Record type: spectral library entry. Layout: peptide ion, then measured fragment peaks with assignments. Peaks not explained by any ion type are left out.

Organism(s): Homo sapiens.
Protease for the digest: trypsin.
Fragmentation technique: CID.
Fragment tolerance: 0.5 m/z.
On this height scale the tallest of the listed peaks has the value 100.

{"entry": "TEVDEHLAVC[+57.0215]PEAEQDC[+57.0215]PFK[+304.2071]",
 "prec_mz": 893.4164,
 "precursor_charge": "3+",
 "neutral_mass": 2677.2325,
 "peaks": [[451.4, 16.7, "y1"], [598.3, 12.6, "y2"], [695.5, 100.0, "y3"], [696.4, 16.5, "y3 13C"], [726.3, 9.9, "b13²⁺"], [762.8, 37.3, "y10²⁺"], [842.9, 54.3, "y11²⁺"], [854.9, 19.6, "b15²⁺"], [855.5, 16.1, "y4"], [856.5, 8.4, "y4 13C"], [883.6, 9.5, "y12-H2O²⁺"], [928.3, 13.7, "y13²⁺"], [970.5, 18.3, "y5"], [992.4, 24.7, "b17²⁺"], [994.6, 57.5, "b9"], [995.5, 25.6, "b9 13C"], [1154.5, 24.8, "b10"], [1155.5, 16.5, "b10 13C"], [1380.7, 7.9, "b12"]]}
Estimated probability: 99%

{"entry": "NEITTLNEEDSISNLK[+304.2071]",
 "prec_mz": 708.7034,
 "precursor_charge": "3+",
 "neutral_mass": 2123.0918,
 "peaks": [[357.2, 8.5, "b3"], [451.3, 100.0, "y1"], [452.3, 12.1, "y1 13C"], [564.4, 18.0, "y2"], [565.4, 4.7, "y2 13C"], [580.3, 4.3, "b10²⁺"], [654.3, 7.5, "b6-H2O"], [671.3, 10.7, "b12-H2O²⁺"], [672.5, 13.5, "b6"], [678.5, 10.5, "y3"], [680.3, 8.9, "b12²⁺"], [726.9, 4.7, "y10²⁺"], [748.5, 11.9, "y4-NH3"], [765.5, 18.1, "y4"], [766.6, 4.8, "y4 13C"], [771.9, 4.3, "b14-H2O²⁺"], [783.5, 4.7, "y11²⁺"], [834.0, 6.2, "y12²⁺"], [837.4, 48.9, "b15²⁺"], [884.5, 12.6, "y13²⁺"], [941.0, 8.3, "y14²⁺"], [965.5, 9.4, "y6"], [966.5, 5.8, "y6 13C"], [1228.6, 6.5, "b11-H2O"], [1359.7, 4.9, "b12"]]}
Estimated probability: 99%

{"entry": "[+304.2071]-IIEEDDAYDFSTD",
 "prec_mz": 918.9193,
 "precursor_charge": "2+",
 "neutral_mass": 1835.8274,
 "peaks": [[322.3, 15.9, "y3"], [418.2, 15.3, "b1"], [451.3, 11.9, "y4-H2O"], [531.4, 24.0, "b2"], [584.3, 30.3, "y5"], [660.4, 16.5, "b3"], [747.3, 20.0, "y6"], [789.5, 10.5, "b4"], [886.4, 12.3, "b5-H2O"], [904.4, 8.0, "b5"], [909.9, 13.9, "precursor-H2O²⁺"], [1019.6, 14.2, "b6"], [1090.6, 36.8, "b7"], [1091.6, 9.1, "b7 13C"], [1253.6, 100.0, "b8"], [1254.6, 24.1, "b8 13C"], [1368.7, 47.5, "b9"], [1369.7, 13.5, "b9 13C"], [1515.7, 66.1, "b10"], [1602.7, 7.9, "b11"]]}
Estimated probability: 99%

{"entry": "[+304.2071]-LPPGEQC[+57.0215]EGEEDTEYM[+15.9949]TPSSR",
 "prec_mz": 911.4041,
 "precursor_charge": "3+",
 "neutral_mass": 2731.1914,
 "peaks": [[390.3, 12.3, "a1"], [418.4, 100.0, "b1"], [419.3, 8.8, "b1 13C"], [446.3, 41.7, "y4"], [547.3, 40.0, "y5"], [548.3, 12.9, "y5 13C"], [676.3, 7.4, "y6-H2O"], [694.4, 22.4, "y6"], [839.5, 10.2, "y7-H2O"], [857.4, 48.2, "y7"], [873.9, 9.1, "b13²⁺"], [926.5, 11.4, "b6"], [986.5, 19.4, "y8"], [1019.9, 10.1, "b15²⁺"], [1087.5, 11.8, "y9"], [1158.0, 7.2, "y20²⁺"], [1202.5, 11.9, "y10"], [1215.8, 8.0, "b8"]]}
Estimated probability: 99%